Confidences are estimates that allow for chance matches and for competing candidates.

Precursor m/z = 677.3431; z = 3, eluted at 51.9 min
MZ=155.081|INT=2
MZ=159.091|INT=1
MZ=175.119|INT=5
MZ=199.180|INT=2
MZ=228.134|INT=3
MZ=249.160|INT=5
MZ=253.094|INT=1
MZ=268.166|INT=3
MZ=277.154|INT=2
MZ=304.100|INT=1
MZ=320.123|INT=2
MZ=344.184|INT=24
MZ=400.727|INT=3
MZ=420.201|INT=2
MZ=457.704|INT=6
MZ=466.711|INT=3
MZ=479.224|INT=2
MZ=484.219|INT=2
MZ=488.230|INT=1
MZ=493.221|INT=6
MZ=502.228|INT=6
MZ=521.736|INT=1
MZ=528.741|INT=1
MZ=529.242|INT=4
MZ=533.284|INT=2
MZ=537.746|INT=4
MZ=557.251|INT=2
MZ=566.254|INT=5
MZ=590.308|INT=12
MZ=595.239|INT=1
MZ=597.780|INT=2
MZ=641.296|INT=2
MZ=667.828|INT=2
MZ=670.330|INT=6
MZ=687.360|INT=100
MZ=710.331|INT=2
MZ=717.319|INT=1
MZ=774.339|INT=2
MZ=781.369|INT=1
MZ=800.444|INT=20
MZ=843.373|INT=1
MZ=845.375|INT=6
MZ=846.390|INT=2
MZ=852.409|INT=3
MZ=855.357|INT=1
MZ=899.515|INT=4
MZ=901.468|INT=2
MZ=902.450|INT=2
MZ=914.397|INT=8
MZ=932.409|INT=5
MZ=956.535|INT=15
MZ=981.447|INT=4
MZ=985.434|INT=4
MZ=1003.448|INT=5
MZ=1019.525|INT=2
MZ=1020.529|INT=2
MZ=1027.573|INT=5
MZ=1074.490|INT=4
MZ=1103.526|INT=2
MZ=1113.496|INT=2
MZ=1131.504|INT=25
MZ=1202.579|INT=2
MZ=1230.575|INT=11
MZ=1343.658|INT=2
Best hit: YLHDSTGASAAGVIPGLMNR
Confidence in the match: 99%
Mods: none; Theoretical neutral mass: 2029.0051 Da; Intensity explained: 88%; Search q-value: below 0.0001; Stretches of unproven order: Y1-L2, H3-D4, S5-T6, M18-N19
Labelled peaks:
MZ=155.081|INT=2 internal-PG
MZ=159.091|INT=1 ?
MZ=175.119|INT=5 y1
MZ=199.180|INT=2 ?
MZ=228.134|INT=3 internal-AGV
MZ=249.160|INT=5 a2
MZ=253.094|INT=1 internal-HD
MZ=268.166|INT=3 internal-IPG
MZ=277.154|INT=2 b2
MZ=304.100|INT=1 ?
MZ=320.123|INT=2 ?
MZ=344.184|INT=24 y6²⁺
MZ=400.727|INT=3 y7²⁺
MZ=420.201|INT=2 y3
MZ=457.704|INT=6 b9-H2O²⁺
MZ=466.711|INT=3 b9²⁺
MZ=479.224|INT=2 ?
MZ=484.219|INT=2 ?
MZ=488.230|INT=1 ?
MZ=493.221|INT=6 b10-H2O²⁺
MZ=502.228|INT=6 b10²⁺
MZ=521.736|INT=1 ?
MZ=528.741|INT=1 b11-H2O²⁺
MZ=529.242|INT=4 b4
MZ=533.284|INT=2 y4
MZ=537.746|INT=4 b11²⁺
MZ=557.251|INT=2 b12-H2O²⁺
MZ=566.254|INT=5 b12²⁺
MZ=590.308|INT=12 y5
MZ=595.239|INT=1 ?
MZ=597.780|INT=2 ?
MZ=641.296|INT=2 ?
MZ=667.828|INT=2 ?
MZ=670.330|INT=6 y6-NH3
MZ=687.360|INT=100 y6
MZ=710.331|INT=2 ?
MZ=717.319|INT=1 b6
MZ=774.339|INT=2 b7
MZ=781.369|INT=1 ?
MZ=800.444|INT=20 y7
MZ=843.373|INT=1 ?
MZ=845.375|INT=6 b8
MZ=846.390|INT=2 ?
MZ=852.409|INT=3 ?
MZ=855.357|INT=1 ?
MZ=899.515|INT=4 y8
MZ=901.468|INT=2 ?
MZ=902.450|INT=2 ?
MZ=914.397|INT=8 b9-H2O
MZ=932.409|INT=5 b9
MZ=956.535|INT=15 y9
MZ=981.447|INT=4 ?
MZ=985.434|INT=4 b10-H2O
MZ=1003.448|INT=5 b10
MZ=1019.525|INT=2 ?
MZ=1020.529|INT=2 ?
MZ=1027.573|INT=5 y10
MZ=1074.490|INT=4 b11
MZ=1103.526|INT=2 ?
MZ=1113.496|INT=2 b12-H2O
MZ=1131.504|INT=25 b12
MZ=1202.579|INT=2 a13
MZ=1230.575|INT=11 b13
MZ=1343.658|INT=2 b14

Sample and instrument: Source species: Maribacter sp. MAR_2009_72. Conditions of this sample: strain: MAR_2009_72 (DSM 29384); material: cells; medium: HaHa_100V with 0.3 g/L casamino acids; treatment: galactose; dose: 2 g/L; time: harvest at OD600 0.25. The digesting enzyme was trypsin. Recorded with HCD fragmentation (instrument: Q Exactive HF).